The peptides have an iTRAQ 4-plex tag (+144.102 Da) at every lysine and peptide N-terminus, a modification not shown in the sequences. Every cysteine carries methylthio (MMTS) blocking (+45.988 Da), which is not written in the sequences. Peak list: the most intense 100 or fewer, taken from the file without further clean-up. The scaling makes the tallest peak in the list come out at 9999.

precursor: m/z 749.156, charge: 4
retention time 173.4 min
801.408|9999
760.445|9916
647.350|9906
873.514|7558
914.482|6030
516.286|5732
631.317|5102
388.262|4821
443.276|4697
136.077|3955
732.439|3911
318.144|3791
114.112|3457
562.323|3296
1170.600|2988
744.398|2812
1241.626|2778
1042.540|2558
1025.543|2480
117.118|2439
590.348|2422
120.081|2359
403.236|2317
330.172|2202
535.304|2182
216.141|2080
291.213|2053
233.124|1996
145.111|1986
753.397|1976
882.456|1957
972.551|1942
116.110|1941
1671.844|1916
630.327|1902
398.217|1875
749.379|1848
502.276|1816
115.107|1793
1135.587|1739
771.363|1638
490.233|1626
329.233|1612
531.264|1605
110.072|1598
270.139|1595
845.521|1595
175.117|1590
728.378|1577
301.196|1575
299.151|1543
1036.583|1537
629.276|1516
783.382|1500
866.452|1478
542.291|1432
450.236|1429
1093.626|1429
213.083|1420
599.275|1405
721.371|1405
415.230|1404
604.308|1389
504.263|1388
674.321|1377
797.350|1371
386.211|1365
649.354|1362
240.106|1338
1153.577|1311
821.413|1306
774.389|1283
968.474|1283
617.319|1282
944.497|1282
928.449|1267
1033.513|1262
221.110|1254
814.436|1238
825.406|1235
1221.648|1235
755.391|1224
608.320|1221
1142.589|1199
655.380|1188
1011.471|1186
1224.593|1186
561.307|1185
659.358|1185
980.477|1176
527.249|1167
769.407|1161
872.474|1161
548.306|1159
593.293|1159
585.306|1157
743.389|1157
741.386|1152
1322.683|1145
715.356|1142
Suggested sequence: AINFGLIYGQTPYGLAQQLGIDQAAAR 99%
Mods: only the fixed ones
Calculated mass: 2992.5892 Da
Intensity explained: 45%
Cleavages seen: 17 of 26
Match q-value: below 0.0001
From protein: DNA polymerase I (polA, A0A2W1KH16)
Residues: 729-755
Precursor neutral mass: 2992.595 Da
What each peak is:
| m/z | ion |
|---|---|
| 175.117 | y1 +R |
| 516.286 | y5 |
| 631.317 | y6 +D |
| 744.398 | y7 +I |
| 801.408 | y8 +G |
| 1042.540 | y10 +QL |
| 1170.600 | y11 +Q |
| 1671.844 | y16 |
| 329.233 | b2 +AI |
| 443.276 | b3 +N |
| 590.348 | b4 +F |
| 647.350 | b5 +G |
| 760.445 | b6 +L |
| 873.514 | b7 +I |
| 1036.583 | b8 +Y |
| 1093.626 | b9 +G |
| 1221.648 | b10 +Q |
| 1025.543 | y10-NH3 |
| 1153.577 | y11-NH3 |
| 630.327 | b5-NH3 |
| 318.144 | internal-PYG |
| 120.081 | imm. F |
| 136.077 | imm. Y |
| 114.112 | reporter ion |
| 115.107 | reporter ion |
| 116.110 | reporter ion |
| 117.118 | reporter ion |

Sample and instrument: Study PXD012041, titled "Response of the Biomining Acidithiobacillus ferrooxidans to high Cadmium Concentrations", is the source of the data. The biological material was derived from Acidithiobacillus ferrooxidans ATCC 53993. The sample: strain: ATCC 53993; material: cells; itraq mix: control (114), adapted to 100 mM CdSO4 (115), 60 min shock in 75 mM CdSO4 (116). The proteins had been digested by trypsin. Instrument used: TripleTOF 5600.